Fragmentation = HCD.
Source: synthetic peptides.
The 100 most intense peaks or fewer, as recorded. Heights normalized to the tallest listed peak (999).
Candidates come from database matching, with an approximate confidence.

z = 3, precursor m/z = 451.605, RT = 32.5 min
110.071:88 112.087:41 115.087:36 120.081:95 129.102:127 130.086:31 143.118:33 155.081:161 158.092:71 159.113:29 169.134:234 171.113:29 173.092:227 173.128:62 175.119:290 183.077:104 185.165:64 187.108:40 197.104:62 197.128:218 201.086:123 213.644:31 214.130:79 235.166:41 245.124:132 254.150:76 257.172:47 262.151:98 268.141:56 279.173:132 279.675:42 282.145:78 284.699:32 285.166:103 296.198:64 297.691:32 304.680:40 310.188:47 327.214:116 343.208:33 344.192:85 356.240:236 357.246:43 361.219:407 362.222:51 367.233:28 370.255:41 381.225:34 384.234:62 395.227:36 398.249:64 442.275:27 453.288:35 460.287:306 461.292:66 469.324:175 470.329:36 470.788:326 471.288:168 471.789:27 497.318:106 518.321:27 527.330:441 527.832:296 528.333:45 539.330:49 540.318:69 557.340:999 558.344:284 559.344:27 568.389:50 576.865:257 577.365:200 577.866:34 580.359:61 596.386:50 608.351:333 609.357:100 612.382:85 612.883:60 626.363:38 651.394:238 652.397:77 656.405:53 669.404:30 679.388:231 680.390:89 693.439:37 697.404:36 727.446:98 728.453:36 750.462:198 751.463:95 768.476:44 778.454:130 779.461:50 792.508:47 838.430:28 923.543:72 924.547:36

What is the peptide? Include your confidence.
EAVLGRAVPVVSR, probability 99%

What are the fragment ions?
112.087 imm(R-NH3); 143.118 internal AV-CO; 158.092 y1-NH3; 159.113 internal VS-CO; 169.134 internal VP-CO; 171.113 internal AV; 173.092 a2; 175.119 y1; 183.077 b2-H2O; 187.108 internal VS; 197.128 internal VP; 201.086 b2; 214.130 internal GR; 245.124 y2-NH3; 262.151 y2; 279.173 y5++; 279.675 y5++ isotope; 282.145 b3-H2O; 285.166 internal GRA; 296.198 internal VPV; 304.680 b6-H2O++; 327.214 internal LGR; 343.208 y3-H2O; 344.192 y3-NH3; 361.219 y3; 362.222 y3 isotope; 367.233 internal AVPV; 384.234 internal GRAV; 395.227 b4-H2O; 398.249 internal LGRA; 442.275 y8++; 460.287 y4; 461.292 y4 isotope; 470.788 y9++; 471.288 y9++ isotope; 471.789 y9++ 2nd isotope; 518.321 y10-H2O++; 527.330 y10++; 527.832 y10++ isotope; 528.333 y10++ 2nd isotope; 539.330 y5-H2O; 540.318 y5-NH3; 557.340 y5; 558.344 y5 isotope; 559.344 y5 2nd isotope; 576.865 y11++; 577.365 y11++ isotope; 577.866 y11++ 2nd isotope; 608.351 b6-H2O; 609.357 b6-H2O isotope; 612.382 y12++; 612.883 y12++ isotope; 626.363 b6; 656.405 y6; 669.404 a7; 679.388 b7-H2O; 680.390 b7-H2O isotope; 697.404 b7; 727.446 y7; 728.453 y7 isotope; 778.454 b8-H2O; 779.461 b8-H2O isotope; 923.543 y9-NH3; 924.547 y9-NH3 isotope